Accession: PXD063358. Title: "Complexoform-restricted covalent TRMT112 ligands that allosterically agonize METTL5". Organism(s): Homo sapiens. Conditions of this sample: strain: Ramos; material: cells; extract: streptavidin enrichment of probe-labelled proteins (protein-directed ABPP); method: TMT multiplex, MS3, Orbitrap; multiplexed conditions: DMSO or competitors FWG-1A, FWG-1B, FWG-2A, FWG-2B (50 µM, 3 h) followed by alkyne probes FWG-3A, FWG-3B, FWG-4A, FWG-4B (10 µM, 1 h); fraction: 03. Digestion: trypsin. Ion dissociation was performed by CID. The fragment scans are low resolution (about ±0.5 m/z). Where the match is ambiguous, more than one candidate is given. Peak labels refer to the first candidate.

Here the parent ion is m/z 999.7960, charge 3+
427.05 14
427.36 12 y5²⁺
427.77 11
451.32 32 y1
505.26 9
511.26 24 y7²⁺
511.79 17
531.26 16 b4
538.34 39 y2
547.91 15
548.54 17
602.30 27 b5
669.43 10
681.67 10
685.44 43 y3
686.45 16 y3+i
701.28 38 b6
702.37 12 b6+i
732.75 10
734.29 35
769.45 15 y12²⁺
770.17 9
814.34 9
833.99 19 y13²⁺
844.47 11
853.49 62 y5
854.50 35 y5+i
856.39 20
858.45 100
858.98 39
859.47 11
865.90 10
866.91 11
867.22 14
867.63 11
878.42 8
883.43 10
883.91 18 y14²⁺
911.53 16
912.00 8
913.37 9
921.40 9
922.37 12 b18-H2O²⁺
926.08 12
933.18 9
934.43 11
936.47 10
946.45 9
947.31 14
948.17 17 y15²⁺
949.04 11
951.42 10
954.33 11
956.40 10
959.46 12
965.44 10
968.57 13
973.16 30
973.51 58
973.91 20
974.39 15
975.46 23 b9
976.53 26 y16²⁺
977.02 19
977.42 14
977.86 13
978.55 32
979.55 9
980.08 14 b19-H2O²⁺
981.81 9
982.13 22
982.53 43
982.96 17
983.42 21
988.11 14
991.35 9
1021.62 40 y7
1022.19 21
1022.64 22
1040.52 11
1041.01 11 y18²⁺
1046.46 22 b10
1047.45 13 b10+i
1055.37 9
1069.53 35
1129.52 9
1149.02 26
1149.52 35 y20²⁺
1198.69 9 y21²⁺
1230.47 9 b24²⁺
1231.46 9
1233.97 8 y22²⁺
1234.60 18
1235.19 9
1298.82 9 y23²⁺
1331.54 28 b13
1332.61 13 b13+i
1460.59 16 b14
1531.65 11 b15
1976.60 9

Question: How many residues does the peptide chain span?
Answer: Length: 26 residues.

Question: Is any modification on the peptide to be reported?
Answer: Affirmative: acetylation on the N-terminus, carbamidomethylation on C7 and a TMTpro tag on K26.

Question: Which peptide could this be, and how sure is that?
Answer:
1. [Acetyl]-MEVEAVC[Carbamidomethyl]GGAGEVEAQDSDPAPAFSK[TMTpro] (0.99)

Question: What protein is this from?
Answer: Replication factor C subunit 2 (RFC2, P35250), residues 1 to 26.

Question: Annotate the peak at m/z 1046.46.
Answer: m/z 1046.46 = b10; the first 10 residues (MEVEAVCGGA), charge 1+.

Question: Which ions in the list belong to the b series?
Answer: b4, b5, b6, b9, b10, b13, b14, b15 and b24.

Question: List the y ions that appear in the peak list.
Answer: y1, y2, y3, y5, y7, y12, y13, y14, y15, y16, y18, y20, y21, y22 and y23.